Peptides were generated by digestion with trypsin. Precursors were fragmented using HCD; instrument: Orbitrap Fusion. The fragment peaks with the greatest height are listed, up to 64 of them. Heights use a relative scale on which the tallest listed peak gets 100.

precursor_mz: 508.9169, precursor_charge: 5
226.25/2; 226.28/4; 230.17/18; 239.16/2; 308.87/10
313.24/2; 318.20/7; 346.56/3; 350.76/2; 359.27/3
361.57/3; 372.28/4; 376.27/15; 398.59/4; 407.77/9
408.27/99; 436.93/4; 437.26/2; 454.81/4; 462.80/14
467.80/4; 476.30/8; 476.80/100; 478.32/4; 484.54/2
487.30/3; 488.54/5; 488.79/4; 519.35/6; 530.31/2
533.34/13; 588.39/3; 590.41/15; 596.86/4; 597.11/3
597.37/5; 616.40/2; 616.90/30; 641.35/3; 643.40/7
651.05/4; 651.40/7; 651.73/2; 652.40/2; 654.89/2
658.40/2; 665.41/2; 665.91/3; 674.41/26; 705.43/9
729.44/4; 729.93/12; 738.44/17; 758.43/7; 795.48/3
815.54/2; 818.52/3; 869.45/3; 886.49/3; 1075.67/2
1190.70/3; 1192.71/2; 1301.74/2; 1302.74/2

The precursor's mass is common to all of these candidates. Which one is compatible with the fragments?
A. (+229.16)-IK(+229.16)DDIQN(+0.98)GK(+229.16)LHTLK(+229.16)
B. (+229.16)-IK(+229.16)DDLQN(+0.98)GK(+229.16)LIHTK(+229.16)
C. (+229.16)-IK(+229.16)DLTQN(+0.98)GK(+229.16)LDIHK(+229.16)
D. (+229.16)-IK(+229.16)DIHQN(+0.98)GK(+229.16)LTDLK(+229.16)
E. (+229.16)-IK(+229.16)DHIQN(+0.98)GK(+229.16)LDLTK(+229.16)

(+229.16)-IK(+229.16)DHIQN(+0.98)GK(+229.16)LDLTK(+229.16) (E). Matched b and y ions per candidate: 6 for A, 5 for B, 4 for C, 15 for D and 20 for E.

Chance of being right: 0.99
Fragment ions:
476.80,b4 2+
408.27,b3 2+
616.90,y7 2+
674.41,y8 2+
230.17,cleaved tag
738.44,y9 2+
376.27,y1
590.41,y3
533.34,b5 2+
729.93,y9-NH3 2+
705.43,y4
318.20,b4 3+
643.40,N(+0.98)GK(+229.16)L internal
597.37,b6 2+
436.93,b7 3+
398.59,b6 3+
467.80,b4-H2O 2+
729.44,y9-H2O 2+
651.05,b11 3+
818.52,y5
665.91,y8-NH3 2+
588.39,y6 2+
530.31,N(+0.98)GK(+229.16) internal
654.89,b7 2+
665.41,y8-H2O 2+
239.16,y2 2+
350.76,b2 2+
815.54,b3